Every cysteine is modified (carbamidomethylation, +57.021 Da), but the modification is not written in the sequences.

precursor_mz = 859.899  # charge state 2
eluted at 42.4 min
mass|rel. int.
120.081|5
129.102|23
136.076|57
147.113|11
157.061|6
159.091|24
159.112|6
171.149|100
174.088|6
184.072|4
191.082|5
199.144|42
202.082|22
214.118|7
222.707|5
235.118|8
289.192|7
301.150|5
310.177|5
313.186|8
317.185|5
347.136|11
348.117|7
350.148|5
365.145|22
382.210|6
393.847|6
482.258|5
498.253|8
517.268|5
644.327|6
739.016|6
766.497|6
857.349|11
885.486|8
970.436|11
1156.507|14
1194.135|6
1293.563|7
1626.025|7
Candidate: VVNSYWLN[Deamidated]EDSTYK
ID confidence: 95%
Share of listed intensity explained: 78%; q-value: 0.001; Precursor neutral mass: 1717.783 Da
Identified fragments: [(171.149, "a2"), (136.076, "imm. Y"), (199.144, "b2"), (159.091, "imm. W"), (129.102, "y1-H2O"), (202.082, "internal NS"), (365.145, "internal NSY"), (1156.507, "y9"), (970.436, "y8"), (147.113, "y1"), (347.136, "internal NSY-H2O"), (857.349, "y7"), (313.186, "b3"), (498.253, "y4"), (214.118, "internal VN"), (382.210, "b4-H2O"), (174.088, "internal NS-CO"), (350.148, "internal YW"), (310.177, "y2"), (301.150, "internal VNS"), (184.072, "internal NS-H2O")]

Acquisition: Sample organism: Arabidopsis thaliana. Experimental condition: material: seedlings, 3 days old; strain: Col-0; genotype: pACTIN2::FLAG-eL18y transgenic; extract: anti-FLAG immunoprecipitate; method: in-gel digest, nanoLC-MS/MS Q Exactive. Digestion of the proteins employed trypsin. The spectra were recorded with HCD fragmentation.